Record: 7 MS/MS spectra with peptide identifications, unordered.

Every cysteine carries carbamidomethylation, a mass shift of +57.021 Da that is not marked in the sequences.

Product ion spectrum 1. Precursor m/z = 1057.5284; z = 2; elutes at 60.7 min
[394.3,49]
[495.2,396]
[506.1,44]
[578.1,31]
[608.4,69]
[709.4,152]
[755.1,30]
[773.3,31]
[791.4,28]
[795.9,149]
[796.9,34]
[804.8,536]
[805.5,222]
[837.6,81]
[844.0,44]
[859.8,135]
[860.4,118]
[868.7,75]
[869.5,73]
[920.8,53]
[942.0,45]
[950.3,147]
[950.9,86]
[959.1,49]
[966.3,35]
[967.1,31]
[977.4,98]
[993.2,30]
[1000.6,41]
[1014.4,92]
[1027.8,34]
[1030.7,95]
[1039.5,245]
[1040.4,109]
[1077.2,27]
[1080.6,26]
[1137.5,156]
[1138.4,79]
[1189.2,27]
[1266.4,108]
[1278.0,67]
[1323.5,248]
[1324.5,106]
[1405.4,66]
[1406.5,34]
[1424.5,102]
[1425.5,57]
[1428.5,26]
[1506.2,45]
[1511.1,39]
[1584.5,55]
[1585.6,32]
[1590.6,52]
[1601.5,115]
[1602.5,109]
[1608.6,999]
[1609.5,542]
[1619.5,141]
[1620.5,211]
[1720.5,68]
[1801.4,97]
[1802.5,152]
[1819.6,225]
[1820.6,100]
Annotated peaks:
m/z 394.3: y4
m/z 495.2: y5
m/z 506.1: b4
m/z 608.4: y6
m/z 709.4: y7
m/z 773.3: b7-18
m/z 791.4: b7
m/z 795.9: y16-18(2+)
m/z 804.8: y16(2+)
m/z 837.6: y8
m/z 859.8: y17-18(2+)
m/z 868.7: y17(2+)
m/z 950.3: y18(2+)
m/z 959.1: b9-18
m/z 966.3: y9
m/z 977.4: b9
m/z 1137.5: y11
m/z 1138.4: y11+i
m/z 1266.4: y12
m/z 1323.5: y13
m/z 1324.5: y13+i
m/z 1405.4: b13
m/z 1424.5: y14
m/z 1425.5: y14+i
m/z 1590.6: y16-18
m/z 1601.5: b15-18
m/z 1602.5: b15-18+i
m/z 1608.6: y16
m/z 1609.5: y16+i
m/z 1619.5: b15
m/z 1720.5: b16
m/z 1819.6: b17
m/z 1820.6: b17+i
Best hit: ITYQPSTGEGNEQTITVGGR[Label:13C(6)]
How sure: almost certain, 99%
Theoretical neutral mass: 2113.0383 Da | Intensity explained: 70% | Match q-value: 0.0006 | Observed mass: 2113.042 Da

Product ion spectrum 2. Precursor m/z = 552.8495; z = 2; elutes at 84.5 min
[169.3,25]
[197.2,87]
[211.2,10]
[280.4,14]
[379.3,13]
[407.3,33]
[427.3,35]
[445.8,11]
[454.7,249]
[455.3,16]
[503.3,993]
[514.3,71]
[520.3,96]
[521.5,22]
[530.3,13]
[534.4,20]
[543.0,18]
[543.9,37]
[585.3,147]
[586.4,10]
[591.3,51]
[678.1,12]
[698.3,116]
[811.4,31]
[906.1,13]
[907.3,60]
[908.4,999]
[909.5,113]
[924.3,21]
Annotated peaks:
m/z 197.2: b2
m/z 407.3: b4
m/z 427.3: y3
m/z 454.7: y8(2+)
m/z 503.3: y9(2+)
m/z 514.3: y4
m/z 520.3: b5
m/z 521.5: b5+i
m/z 543.9: parent-18(2+)
m/z 585.3: y5
m/z 586.4: y5+i
m/z 591.3: b6
m/z 698.3: y6
m/z 811.4: y7
m/z 908.4: y8
m/z 909.5: y8+i
m/z 924.3: b9
Best hit: VPPLIASFVR[Label:13C(6)]
How sure: almost certain, 99%
Theoretical neutral mass: 1103.6798 Da | Intensity explained: 93% | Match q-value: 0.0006 | Observed mass: 1103.684 Da

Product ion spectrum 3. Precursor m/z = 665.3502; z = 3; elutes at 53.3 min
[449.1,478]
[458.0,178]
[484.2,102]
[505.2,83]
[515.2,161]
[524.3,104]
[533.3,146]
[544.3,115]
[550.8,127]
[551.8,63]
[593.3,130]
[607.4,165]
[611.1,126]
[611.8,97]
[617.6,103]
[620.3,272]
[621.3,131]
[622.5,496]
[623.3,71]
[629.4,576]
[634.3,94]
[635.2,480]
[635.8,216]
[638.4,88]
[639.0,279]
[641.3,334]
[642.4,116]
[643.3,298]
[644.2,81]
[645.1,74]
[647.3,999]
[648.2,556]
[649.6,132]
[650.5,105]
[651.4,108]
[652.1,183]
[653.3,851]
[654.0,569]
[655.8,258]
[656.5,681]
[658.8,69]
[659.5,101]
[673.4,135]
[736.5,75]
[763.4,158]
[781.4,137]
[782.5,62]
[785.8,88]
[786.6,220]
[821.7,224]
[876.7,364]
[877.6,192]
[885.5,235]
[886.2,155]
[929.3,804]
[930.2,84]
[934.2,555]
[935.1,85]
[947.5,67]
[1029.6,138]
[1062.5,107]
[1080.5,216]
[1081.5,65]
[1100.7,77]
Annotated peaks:
m/z 458.0: y7(2+)
m/z 505.2: b5-18
m/z 515.2: y8(2+)
m/z 544.3: y4
m/z 550.8: y9(2+)
m/z 607.4: y10(2+)
m/z 634.3: b6-18
m/z 659.5: parent-18(3+)
m/z 673.4: y5
m/z 736.5: y12(2+)
m/z 763.4: b7-18
m/z 781.4: b7
m/z 782.5: b7+i
m/z 785.8: y13(2+)
m/z 786.6: y6
m/z 821.7: y14(2+)
m/z 885.5: y15(2+)
m/z 929.3: y16(2+)
m/z 947.5: b9-18
m/z 1029.6: y8
m/z 1080.5: b10
m/z 1081.5: b10+i
m/z 1100.7: y9
Best hit: HSQAVEELADQLEQTK[Label:13C(6)]R[Label:13C(6)]
How sure: almost certain, 99%
Theoretical neutral mass: 1993.0267 Da | Intensity explained: 25% | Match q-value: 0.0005 | Observed mass: 1993.029 Da

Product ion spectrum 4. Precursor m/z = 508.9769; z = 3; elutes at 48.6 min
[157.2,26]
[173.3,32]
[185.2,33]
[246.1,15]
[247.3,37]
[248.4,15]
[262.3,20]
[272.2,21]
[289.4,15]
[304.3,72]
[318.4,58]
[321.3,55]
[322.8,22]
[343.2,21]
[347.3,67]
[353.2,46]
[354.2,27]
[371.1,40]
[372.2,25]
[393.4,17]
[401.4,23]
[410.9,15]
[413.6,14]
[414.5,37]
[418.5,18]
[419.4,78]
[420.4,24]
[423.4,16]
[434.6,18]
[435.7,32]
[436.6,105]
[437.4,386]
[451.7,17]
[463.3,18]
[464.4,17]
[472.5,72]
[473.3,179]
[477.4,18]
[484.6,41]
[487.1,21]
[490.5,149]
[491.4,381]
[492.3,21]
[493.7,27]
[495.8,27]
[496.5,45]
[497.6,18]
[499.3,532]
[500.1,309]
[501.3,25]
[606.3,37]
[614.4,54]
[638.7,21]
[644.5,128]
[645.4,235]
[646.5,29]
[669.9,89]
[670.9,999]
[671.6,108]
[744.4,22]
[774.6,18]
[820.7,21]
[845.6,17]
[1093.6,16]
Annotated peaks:
m/z 157.2: a2
m/z 185.2: b2
m/z 353.2: y6(2+)
m/z 473.3: y4-18
m/z 491.4: y4
m/z 492.3: y4+i
m/z 606.3: y5
m/z 614.4: y10(2+)
m/z 638.7: b11(2+)
m/z 670.9: y11(2+)
m/z 820.7: b7
m/z 1093.6: y9
Best hit: AIIK[Label:13C(6)]PQYVDQIPK[Label:13C(6)]
How sure: almost certain, 99%
Theoretical neutral mass: 1523.9114 Da | Intensity explained: 36% | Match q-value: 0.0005 | Observed mass: 1523.909 Da

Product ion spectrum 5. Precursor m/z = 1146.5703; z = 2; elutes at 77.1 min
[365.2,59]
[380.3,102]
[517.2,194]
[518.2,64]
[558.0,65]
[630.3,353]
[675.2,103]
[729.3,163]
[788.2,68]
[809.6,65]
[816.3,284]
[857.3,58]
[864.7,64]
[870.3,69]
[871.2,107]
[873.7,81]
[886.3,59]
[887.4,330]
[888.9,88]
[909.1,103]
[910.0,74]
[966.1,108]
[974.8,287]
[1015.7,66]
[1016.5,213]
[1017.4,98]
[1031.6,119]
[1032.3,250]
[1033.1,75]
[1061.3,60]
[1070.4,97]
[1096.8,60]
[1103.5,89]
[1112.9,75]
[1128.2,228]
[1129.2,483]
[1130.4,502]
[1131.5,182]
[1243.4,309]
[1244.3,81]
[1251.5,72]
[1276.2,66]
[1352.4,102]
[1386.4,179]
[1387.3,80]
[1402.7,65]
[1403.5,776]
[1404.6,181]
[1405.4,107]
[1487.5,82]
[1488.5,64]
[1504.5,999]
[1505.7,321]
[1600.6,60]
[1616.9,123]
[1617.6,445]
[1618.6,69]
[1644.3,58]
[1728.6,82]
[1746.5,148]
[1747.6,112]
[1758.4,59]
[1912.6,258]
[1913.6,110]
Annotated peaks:
m/z 380.3: y3
m/z 517.2: y4
m/z 518.2: y4+i
m/z 630.3: y5
m/z 675.2: b6
m/z 729.3: y6
m/z 788.2: b7
m/z 809.6: y14(2+)
m/z 816.3: y7
m/z 870.3: y8-17
m/z 871.2: b8-18
m/z 873.7: y15(2+)
m/z 887.4: y8
m/z 966.1: y17-18(2+)
m/z 974.8: y17(2+)
m/z 1016.5: y9
m/z 1017.4: y9+i
m/z 1032.3: y18(2+) or b9-17
m/z 1070.4: b19(2+)
m/z 1096.8: y19(2+)
m/z 1130.4: y10
m/z 1131.5: y10+i
m/z 1243.4: y11
m/z 1244.3: y11+i
m/z 1276.2: b11
m/z 1386.4: y12-17
m/z 1387.3: y12-17+i
m/z 1403.5: y12
m/z 1404.6: y12+i
m/z 1487.5: y13-17
m/z 1488.5: y13-17+i
m/z 1504.5: y13
m/z 1505.7: y13+i
m/z 1600.6: y14-17
m/z 1617.6: y14
m/z 1618.6: y14+i
m/z 1746.5: y15
m/z 1747.6: y15+i
m/z 1758.4: b16-17
m/z 1912.6: b17
m/z 1913.6: b17+i
Best hit: VEDMAELTCLNEASVLHNLK[Label:13C(6)]
How sure: almost certain, 99%
Theoretical neutral mass: 2291.1233 Da | Intensity explained: 77% | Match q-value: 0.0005 | Observed mass: 2291.126 Da

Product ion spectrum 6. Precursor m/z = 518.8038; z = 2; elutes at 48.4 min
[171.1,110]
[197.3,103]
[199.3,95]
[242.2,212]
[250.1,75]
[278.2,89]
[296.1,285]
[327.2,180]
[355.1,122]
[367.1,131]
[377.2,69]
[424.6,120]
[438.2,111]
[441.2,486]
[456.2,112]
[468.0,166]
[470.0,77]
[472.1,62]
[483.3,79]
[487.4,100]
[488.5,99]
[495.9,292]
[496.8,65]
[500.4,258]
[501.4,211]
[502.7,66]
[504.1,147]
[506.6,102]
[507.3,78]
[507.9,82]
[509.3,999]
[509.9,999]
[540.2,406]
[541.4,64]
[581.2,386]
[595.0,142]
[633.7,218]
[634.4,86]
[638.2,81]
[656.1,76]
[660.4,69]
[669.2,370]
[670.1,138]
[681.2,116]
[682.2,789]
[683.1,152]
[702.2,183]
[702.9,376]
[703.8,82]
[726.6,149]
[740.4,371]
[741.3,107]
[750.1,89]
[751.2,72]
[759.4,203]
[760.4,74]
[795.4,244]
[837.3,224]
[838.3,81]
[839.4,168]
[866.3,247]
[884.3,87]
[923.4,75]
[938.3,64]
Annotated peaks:
m/z 171.1: b2
m/z 242.2: b3
m/z 327.2: a4
m/z 355.1: b4
m/z 438.2: b5-18
m/z 456.2: b5
m/z 509.9: parent-18(2+)
m/z 581.2: y5
m/z 638.2: b7-18
m/z 656.1: b7
m/z 682.2: y6
m/z 683.1: y6+i
m/z 795.4: y7
m/z 866.3: y8 or b9-18
m/z 884.3: b9
m/z 923.4: y9
Best hit: LGALTAEEVK[Label:13C(6)]
How sure: almost certain, 99%
Theoretical neutral mass: 1035.5908 Da | Intensity explained: 33% | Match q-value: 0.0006 | Observed mass: 1035.593 Da

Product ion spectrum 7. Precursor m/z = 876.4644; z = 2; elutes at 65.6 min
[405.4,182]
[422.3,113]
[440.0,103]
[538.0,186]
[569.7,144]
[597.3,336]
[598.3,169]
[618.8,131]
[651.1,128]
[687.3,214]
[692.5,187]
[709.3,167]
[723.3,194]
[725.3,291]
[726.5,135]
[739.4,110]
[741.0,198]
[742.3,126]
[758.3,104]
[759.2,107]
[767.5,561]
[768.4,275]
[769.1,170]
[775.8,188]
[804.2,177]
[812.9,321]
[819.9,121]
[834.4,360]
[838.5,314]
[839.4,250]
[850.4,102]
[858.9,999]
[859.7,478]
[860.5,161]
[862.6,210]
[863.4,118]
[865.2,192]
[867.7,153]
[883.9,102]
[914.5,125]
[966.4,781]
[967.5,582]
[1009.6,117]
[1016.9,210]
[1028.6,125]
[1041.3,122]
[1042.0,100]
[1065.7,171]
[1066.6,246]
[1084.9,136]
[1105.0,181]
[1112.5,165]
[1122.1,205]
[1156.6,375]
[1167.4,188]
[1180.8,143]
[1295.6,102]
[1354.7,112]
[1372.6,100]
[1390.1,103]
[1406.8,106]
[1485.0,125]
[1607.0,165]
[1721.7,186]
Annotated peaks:
m/z 597.3: y5
m/z 598.3: y5+i
m/z 687.3: b6
m/z 725.3: y6
m/z 726.5: y6+i
m/z 767.5: y13-18(2+)
m/z 838.5: y7
m/z 867.7: parent-18(2+)
m/z 914.5: b8
m/z 966.4: y8
m/z 967.5: y8+i
m/z 1009.6: b9-18
Best hit: SLQEQTVQLQSELSR[Label:13C(6)]
How sure: highly likely, 90%
Theoretical neutral mass: 1750.9157 Da | Intensity explained: 28% | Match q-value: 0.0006 | Observed mass: 1750.914 Da

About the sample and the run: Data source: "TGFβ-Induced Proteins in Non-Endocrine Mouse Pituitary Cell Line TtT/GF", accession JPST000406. Sample organism: Mus musculus. Peptides were produced with trypsin as the protease. These spectra were measured on LTQ Orbitrap. MS2 resolution: low (0.5 m/z tolerance).